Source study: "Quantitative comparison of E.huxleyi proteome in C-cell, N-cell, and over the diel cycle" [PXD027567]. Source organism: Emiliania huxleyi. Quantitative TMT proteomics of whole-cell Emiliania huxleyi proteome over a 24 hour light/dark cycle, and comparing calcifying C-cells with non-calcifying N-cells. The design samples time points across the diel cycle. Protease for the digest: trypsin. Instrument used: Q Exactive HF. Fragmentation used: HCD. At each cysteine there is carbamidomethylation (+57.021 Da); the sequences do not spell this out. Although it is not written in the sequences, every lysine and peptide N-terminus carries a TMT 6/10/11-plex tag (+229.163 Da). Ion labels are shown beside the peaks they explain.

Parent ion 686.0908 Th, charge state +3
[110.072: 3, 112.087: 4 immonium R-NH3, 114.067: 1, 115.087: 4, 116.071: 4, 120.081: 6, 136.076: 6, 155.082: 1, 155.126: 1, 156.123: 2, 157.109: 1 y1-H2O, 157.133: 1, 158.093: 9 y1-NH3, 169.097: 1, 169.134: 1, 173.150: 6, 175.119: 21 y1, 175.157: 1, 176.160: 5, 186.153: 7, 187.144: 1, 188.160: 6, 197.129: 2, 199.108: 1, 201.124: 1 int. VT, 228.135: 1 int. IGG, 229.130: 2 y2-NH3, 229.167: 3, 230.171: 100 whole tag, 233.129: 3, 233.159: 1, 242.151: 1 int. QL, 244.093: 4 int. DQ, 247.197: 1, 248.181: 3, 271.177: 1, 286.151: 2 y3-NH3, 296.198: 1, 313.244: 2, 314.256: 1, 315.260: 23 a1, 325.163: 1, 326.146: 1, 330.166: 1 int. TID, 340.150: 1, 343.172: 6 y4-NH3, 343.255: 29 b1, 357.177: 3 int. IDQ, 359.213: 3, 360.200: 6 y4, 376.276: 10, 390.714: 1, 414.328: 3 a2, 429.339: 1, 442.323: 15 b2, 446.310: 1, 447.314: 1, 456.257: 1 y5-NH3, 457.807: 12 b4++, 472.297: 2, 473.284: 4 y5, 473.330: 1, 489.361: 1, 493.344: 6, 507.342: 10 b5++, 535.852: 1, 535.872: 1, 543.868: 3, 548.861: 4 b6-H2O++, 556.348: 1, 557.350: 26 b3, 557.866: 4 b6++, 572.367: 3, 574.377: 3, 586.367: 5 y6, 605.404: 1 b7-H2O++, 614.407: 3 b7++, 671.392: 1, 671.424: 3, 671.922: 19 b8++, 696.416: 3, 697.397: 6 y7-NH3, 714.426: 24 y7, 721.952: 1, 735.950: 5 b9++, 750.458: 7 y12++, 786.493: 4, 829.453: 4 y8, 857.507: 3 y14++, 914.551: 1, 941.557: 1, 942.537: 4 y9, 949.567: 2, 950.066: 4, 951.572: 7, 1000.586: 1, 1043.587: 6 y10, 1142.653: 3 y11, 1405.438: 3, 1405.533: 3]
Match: IVDKVTIDQLIGGAR
Confidence: high
Modified residues: only the fixed ones; Chemical formula: C86[13C]8H164N22[15N]2O26; Matched intensity: 71%; Bonds covered: 12 of 14; Protein: Citrate synthase (EMIHUDRAFT_467883, R1FBN4); Observed mass: 2055.251 Da